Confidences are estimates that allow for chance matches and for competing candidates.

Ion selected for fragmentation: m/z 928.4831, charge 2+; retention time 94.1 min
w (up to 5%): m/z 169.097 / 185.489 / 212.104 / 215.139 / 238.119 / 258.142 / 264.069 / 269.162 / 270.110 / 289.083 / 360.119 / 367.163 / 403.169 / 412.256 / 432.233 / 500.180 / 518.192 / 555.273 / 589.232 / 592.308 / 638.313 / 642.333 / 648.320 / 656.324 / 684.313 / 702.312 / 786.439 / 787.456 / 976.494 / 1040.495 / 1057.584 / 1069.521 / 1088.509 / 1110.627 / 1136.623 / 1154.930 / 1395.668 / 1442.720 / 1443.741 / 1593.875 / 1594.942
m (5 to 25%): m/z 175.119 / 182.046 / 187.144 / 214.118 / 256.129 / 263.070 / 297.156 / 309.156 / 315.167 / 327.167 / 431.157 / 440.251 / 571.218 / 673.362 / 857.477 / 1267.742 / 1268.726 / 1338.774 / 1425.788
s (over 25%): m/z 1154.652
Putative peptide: DM(ox)PASAIPTVALPSGGTVR [firm]
Formula: C79H134N22O27S
Theoretical neutral mass: 1854.9509 Da
Precursor mass error: +0.4 ppm
Matched intensity: 70%
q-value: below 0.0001
Organism: Cupriavidus metallidurans
Precursor neutral mass: 1854.952 Da
Order taken from the database: D1-M2, T9-V10, P13-V18
What each peak is:
- y1, 175.119
- y7, 673.362
- y8, 786.439
- y9, 857.477
- y11, 1057.584
- y12, 1154.652
- y13, 1267.742
- y14, 1338.774
- y15, 1425.788
- y17, 1593.875
- b2, 263.070
- b3, 360.119
- b4, 431.157
- b5, 518.192
- b6, 589.232
- b7, 702.312
- y7-17, 656.324
- y12-18, 1136.623
- b4-64, 367.163
- b5-18, 500.180
- b6-18, 571.218
- b7-64, 638.313
- b7-18, 684.313
- internal PA, 169.097
- internal PAS-18, 238.119
- internal PAS, 256.129
- internal GGTV, 315.167
- internal PASA, 327.167
- internal PASAI, 440.251

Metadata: Sample: Cupriavidus metallidurans CH34. The sample: medium: Tris-buffered mineral salt medium with sodium gluconate. Protease: trypsin. Acquisition: HCD on Orbitrap Exploris 480.